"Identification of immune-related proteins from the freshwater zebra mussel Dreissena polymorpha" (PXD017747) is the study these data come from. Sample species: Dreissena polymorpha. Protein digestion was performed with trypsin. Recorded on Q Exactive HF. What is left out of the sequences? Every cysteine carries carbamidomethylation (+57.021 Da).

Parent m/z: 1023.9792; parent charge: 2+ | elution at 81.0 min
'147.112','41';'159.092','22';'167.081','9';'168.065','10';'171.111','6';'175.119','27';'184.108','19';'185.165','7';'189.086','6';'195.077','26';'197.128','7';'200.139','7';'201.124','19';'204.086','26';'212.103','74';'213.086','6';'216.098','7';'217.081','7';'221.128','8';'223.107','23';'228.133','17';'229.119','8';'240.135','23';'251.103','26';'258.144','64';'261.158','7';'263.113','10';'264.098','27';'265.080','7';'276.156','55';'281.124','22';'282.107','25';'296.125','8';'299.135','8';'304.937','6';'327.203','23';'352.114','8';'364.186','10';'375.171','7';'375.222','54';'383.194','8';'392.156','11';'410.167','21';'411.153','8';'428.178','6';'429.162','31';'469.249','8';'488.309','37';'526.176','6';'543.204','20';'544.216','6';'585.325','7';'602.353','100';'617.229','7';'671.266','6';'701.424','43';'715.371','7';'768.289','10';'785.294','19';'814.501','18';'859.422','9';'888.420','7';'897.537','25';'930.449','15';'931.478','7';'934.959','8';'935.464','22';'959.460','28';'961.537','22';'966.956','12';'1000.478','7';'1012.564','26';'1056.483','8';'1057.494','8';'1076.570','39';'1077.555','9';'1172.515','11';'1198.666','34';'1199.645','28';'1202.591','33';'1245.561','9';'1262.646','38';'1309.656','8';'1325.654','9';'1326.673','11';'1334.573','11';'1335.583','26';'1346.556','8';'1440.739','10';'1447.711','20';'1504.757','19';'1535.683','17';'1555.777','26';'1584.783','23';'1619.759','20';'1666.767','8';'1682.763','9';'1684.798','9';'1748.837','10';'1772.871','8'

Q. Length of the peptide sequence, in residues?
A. The peptide has 18 residues.

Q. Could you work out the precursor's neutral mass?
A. The value is 2045.944 Da, the product of (m/z − 1.00728) and 2.

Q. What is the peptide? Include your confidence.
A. NPSEDGGQWDM[Oxidation]LVNLVEK
Confidence in the match: 0.99

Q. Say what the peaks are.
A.
- 147.112: y1
- 159.092: immonium W
- 184.108: a2
- 189.086: int(SE-CO)
- 195.077: b2-NH3
- 200.139: int(NL-CO)
- 201.124: int(VE-CO)
- 212.103: b2
- 217.081: int(SE)
- 228.133: int(NL)
- 229.119: int(VE)
- 258.144: y2-H2O
- 276.156: y2
- 281.124: b3-H2O
- 282.107: b3-NH3
- 299.135: b3
- 327.203: int(LVN)
- 375.222: y3
- 410.167: b4-H2O
- 411.153: b4-NH3
- 428.178: b4
- 429.162: int(PSED)
- 488.309: y4
- 526.176: b5-NH3
- 543.204: b5
- 585.325: y5-NH3
- 602.353: y5
- 701.424: y6
- 715.371: y12-H2O 2+
- 768.289: b8-NH3
- 785.294: b8
- 814.501: y7
- 897.537: y8-CH4SO
- 934.959: y17-CH4SO 2+
- 961.537: y8
- 966.956: y17 2+
- 1012.564: y9-CH4SO
- 1076.570: y9
- 1262.646: y10
- 1346.556: b12
- 1447.711: y12
- 1504.757: y13
- 1555.777: y14-CH4SO
- 1619.759: y14
- 1748.837: y15

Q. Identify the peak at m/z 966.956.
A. Ion y17 2+ is the peak at m/z 966.956: the last 17 residues (PSEDGGQWDMLVNLVEK), charge 2+.

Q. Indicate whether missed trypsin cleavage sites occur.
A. No, none.